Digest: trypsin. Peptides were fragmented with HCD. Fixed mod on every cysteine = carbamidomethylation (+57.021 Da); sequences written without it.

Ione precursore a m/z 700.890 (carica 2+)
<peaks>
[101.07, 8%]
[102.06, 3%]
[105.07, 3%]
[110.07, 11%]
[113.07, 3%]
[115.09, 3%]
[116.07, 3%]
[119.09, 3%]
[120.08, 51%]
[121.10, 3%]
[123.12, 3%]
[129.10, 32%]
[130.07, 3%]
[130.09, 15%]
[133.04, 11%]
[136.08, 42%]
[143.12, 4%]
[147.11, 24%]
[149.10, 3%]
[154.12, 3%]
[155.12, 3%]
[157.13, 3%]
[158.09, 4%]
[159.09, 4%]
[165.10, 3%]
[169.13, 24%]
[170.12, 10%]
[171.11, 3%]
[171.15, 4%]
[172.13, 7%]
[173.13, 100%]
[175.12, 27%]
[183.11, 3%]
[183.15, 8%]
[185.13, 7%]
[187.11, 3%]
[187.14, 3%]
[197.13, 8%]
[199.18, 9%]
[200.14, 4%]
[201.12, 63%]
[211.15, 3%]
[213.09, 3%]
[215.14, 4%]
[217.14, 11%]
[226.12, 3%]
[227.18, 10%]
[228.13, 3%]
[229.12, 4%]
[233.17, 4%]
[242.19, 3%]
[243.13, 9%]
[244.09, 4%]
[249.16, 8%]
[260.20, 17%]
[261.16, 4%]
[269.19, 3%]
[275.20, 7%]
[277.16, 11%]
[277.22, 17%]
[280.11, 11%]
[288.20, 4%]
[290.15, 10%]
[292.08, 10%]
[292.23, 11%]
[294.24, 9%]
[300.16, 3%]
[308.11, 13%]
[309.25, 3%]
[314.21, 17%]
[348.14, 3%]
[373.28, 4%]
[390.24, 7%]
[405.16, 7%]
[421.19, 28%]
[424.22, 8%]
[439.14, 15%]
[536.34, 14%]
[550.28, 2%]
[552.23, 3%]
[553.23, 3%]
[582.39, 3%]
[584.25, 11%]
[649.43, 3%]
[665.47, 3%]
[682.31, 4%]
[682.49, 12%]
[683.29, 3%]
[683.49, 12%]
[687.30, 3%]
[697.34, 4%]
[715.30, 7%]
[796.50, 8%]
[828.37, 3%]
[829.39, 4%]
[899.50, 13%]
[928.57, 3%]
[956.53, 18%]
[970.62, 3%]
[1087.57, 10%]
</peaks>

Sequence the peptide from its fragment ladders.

The precursor is at m/z 700.890, its charge is 2+, and its neutral mass is 1399.765 Da.

y series, C-terminal residue first, counted from water plus a proton (19.018):
y1 147.11: +128.09 = K
y2 260.20: +113.09 = L/I
y3 373.28: +113.08 = L/I
y4 536.34: +163.06 = Y
y5 649.43: +113.09 = L/I
y6 796.50: +147.07 = F
y7 956.53: +160.03 = C(+57.02)
y8 1087.57: +131.04 = M
What is left from the last y ion to MH+: 313.20 = unidentified residues

Reading from the N-terminal end, the b series starts at a proton (1.007):
b2 201.12: +200.11 = a gap that fits L/I + S, or T + V (order open)
b3 314.21: +113.09 = L/I

That gives [gap 200.11]LMCFLYLLK; these steps do not settle the rest. Read L as L or I.

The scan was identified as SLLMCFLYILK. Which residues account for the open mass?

200.11 = SL (calculated 200.116)
Total: 1399.761 Da calculated, 1399.765 Da from the precursor.

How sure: 99%
Peak annotations:
147.11	y1
260.20	y2
373.28	y3
536.34	y4
649.43	y5
796.50	y6
956.53	y7
1087.57	y8
201.12	b2
314.21	b3
129.10	y1-18
130.09	y1-17
242.19	y2-18
390.24	y6-17^2
183.11	b2-18
173.13	a2
199.18	int. LL-28
227.18	int. LL
233.17	int. FL-28
249.16	int. LY-28
261.16	int. FL
277.16	int. LY
280.11	int. CF-28
292.08	int. MC
308.11	int. CF
405.16	int. LMC
421.19	int. CFL
424.22	int. FLY
439.14	int. MCF
552.23	int. LMCF
584.25	int. CFLY
120.08	imm. F
133.04	imm. C(cam)
136.08	imm. Y